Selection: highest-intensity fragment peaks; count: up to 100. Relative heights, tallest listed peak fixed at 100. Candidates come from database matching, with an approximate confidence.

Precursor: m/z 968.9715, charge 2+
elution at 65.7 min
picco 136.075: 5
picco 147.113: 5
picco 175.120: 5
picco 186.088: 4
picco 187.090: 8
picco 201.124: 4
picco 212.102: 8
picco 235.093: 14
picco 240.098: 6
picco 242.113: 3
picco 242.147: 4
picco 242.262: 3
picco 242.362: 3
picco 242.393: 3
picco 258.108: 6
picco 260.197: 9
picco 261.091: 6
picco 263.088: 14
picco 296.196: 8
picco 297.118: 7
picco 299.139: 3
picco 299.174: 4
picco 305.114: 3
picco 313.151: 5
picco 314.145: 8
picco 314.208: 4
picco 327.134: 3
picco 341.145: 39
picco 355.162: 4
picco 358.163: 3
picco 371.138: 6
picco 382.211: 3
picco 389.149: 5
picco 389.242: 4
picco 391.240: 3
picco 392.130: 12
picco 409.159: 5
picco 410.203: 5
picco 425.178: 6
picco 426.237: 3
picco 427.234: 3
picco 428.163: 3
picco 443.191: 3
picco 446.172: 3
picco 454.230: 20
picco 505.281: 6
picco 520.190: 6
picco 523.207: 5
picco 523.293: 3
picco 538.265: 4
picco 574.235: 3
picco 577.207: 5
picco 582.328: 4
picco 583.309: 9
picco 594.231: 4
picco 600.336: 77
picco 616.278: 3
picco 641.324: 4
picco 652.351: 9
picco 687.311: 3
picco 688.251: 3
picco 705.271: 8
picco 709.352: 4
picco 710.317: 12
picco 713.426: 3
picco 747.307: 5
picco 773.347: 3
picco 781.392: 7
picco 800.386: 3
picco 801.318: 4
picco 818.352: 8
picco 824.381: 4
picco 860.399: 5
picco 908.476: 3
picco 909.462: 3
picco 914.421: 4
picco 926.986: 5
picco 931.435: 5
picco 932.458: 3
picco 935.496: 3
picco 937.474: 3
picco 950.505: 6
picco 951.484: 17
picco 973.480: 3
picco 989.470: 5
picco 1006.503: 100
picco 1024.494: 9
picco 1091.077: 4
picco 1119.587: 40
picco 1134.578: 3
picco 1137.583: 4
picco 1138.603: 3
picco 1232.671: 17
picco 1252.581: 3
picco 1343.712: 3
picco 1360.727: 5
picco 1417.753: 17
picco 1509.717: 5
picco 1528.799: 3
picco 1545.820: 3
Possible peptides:
- MMEQGQILPQEFNMLK, probability 0.99
Mods: none
Chemical formula: C84H137N21O25S3
Calculated mass: 1935.9257 Da
Explained intensity: 49%
Bonds covered: 13 of 15
Protein: Uncharacterized protein (PSYICH_LOCUS1754, A0A9P0CJC7)
Peak labels:
- y1, 147.113
- y2, 260.197
- y3, 391.240
- y4, 505.281
- y5, 652.351
- y6, 781.392
- y8, 1006.503
- y9, 1119.587
- y10, 1232.671
- y11, 1360.727
- y12, 1417.753
- y13, 1545.820
- b2, 263.088
- b3, 392.130
- b4, 520.190
- b5, 577.207
- b6, 705.271
- b7, 818.352
- b8, 931.435
- y8-NH3, 989.470
- y11-NH3, 1343.712
- y13-NH3, 1528.799
- b6-NH3, 688.251
- b7-NH3, 801.318
- b8-NH3, 914.421
- a2, 235.093
- QG internal, 186.088
- EQ-H2O internal, 240.098
- EQ internal, 258.108
- ME internal, 261.091
- GQI internal, 299.174
- QGQ internal, 314.145
- PQE internal, 355.162
- MEQ-H2O internal, 371.138
- MEQ internal, 389.149
- QGQI internal, 427.234
- EQGQ internal, 443.191
- MEQG internal, 446.172
- PQEFN internal, 616.278

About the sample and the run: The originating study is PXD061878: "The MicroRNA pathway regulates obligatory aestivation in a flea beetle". The sample was prepared from Psylliodes chrysocephalus. Conditions of this sample: material: whole body, adult females (pool of 4). Proteins were cut into peptides with trypsin. The fragmentation method was HCD, and the measurements were made on Q Exactive.